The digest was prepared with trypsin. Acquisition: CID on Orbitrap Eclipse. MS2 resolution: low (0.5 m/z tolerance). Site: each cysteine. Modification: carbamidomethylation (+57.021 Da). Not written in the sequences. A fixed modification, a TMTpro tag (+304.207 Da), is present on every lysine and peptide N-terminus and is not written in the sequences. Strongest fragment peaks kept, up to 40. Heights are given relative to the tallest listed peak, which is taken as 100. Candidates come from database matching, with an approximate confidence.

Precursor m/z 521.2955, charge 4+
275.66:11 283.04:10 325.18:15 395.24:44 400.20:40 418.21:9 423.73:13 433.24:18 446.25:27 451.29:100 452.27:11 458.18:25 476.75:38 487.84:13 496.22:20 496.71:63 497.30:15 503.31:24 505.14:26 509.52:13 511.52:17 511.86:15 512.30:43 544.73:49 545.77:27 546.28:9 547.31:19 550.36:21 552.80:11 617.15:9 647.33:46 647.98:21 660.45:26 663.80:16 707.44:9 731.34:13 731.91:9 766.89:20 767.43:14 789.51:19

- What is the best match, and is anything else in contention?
  LELEGDEATGAAAVK
Estimated probability: 99%

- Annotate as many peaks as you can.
  * 275.66 = y(2)²⁺
* 395.24 = b(4)²⁺
* 418.21 = b(1)
* 433.24 = y(1)-H2O
* 451.29 = y(1)
* 452.27 = y(1) M+1
* 496.71 = y(8)²⁺
* 546.28 = b(7)²⁺
* 547.31 = b(2)
* 550.36 = y(2)
* 647.33 = y(11)²⁺
* 660.45 = b(3) or b(10)²⁺
* 731.34 = b(12)²⁺
* 766.89 = b(13)²⁺
* 789.51 = b(4)

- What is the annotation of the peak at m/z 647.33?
  At m/z 647.33 the ion is y(11)²⁺, which denotes the last 11 residues (GDEATGAAAVK), charge 2+.